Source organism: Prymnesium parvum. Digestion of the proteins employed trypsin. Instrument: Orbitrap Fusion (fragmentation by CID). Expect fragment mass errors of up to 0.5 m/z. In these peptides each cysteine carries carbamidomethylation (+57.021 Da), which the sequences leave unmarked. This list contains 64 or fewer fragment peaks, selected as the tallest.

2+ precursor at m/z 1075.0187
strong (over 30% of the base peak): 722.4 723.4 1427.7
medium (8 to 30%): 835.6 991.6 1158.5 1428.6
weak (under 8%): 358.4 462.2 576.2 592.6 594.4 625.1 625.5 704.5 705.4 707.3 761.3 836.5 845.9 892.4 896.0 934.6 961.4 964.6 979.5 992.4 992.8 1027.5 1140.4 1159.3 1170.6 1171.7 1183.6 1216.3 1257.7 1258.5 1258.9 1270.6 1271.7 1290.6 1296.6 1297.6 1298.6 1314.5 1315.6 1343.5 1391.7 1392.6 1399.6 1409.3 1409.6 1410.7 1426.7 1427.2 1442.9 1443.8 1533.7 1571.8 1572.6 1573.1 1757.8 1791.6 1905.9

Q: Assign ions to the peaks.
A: 358.4 = y(3) +NPK; 625.5 = y(6) +PGI; 722.4 = y(7) +P; 835.6 = y(8) +I; 991.6 = y(10) +GV; 1426.7 = y(14); 594.4 = b(4); 1158.5 = b(9); 1314.5 = b(11) +GV; 1427.7 = b(12) +I; 1905.9 = b(17); 704.5 = y(7)-H2O; 1140.4 = b(9)-H2O; 1296.6 = b(11)-H2O; 1409.6 = b(12)-H2O; 1399.6 = a(12); 723.4 = y(7) M+1; 836.5 = y(8) M+1; 1159.3 = b(9) M+1; 1315.6 = b(11) M+1; 1428.6 = b(12) M+1

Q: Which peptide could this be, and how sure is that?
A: M(+15.99)PYWEGQSYGVIPPGINPK (confident)